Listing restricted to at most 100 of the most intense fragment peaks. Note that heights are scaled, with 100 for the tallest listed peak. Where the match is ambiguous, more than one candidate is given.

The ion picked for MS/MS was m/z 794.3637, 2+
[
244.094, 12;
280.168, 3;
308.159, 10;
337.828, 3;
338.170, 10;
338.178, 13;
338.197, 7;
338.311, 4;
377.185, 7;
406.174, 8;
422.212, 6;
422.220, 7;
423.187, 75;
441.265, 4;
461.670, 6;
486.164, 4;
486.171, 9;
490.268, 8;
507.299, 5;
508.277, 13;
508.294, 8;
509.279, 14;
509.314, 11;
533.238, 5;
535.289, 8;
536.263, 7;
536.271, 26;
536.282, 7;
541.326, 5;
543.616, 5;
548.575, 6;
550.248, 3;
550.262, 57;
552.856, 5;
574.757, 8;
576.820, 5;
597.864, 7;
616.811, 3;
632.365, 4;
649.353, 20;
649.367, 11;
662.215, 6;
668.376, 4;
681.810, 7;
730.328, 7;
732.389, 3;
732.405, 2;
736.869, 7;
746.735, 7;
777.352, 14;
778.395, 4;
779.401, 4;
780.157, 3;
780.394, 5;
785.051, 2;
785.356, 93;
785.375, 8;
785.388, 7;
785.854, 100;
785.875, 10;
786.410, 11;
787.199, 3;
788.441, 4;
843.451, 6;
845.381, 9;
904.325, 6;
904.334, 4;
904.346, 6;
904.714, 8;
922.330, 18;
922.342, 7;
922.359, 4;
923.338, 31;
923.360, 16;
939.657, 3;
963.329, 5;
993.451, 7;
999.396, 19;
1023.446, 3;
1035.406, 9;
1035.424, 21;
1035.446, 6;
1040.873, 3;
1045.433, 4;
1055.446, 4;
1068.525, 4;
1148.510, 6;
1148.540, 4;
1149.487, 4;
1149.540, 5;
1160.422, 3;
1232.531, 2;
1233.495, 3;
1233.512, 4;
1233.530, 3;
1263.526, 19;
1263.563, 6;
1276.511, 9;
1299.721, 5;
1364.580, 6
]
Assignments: [(338.178, "y2"), (550.262, "y4"), (922.330, "y6"), (461.670, "y6^2"), (1035.424, "y7"), (1148.510, "y8"), (574.757, "y8^2"), (1263.526, "y9"), (681.810, "y10^2"), (730.328, "y11^2"), (533.238, "y4-17"), (904.325, "y6-18"), (308.159, "b3-17"), (423.187, "b4-17"), (535.289, "b5-18"), (536.271, "b5-17"), (649.353, "b6-17"), (778.395, "b7-17"), (1232.531, "b10-18"), (1233.512, "b10-17"), (785.356, "precursor-18^2"), (785.854, "precursor-17^2"), (486.164, "int LEY(+79.97)"), (779.401, "b7-17 13C"), (1233.530, "b10-18 13C")]
Candidates, best first:
* QPVDLLEY(+79.97)PDYR [99%]
Mods: phosphorylation on Y8
Calculated mass: 1586.7018 Da
Mass error: +7.0 ppm
Explained intensity: 51%
Bond coverage: 8 of 11
Source protein: PH-interacting protein (PHIP, Q8WWQ0)
Location: 1343-1354

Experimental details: Taxon: Homo sapiens. The peptides come from proteins digested with trypsin.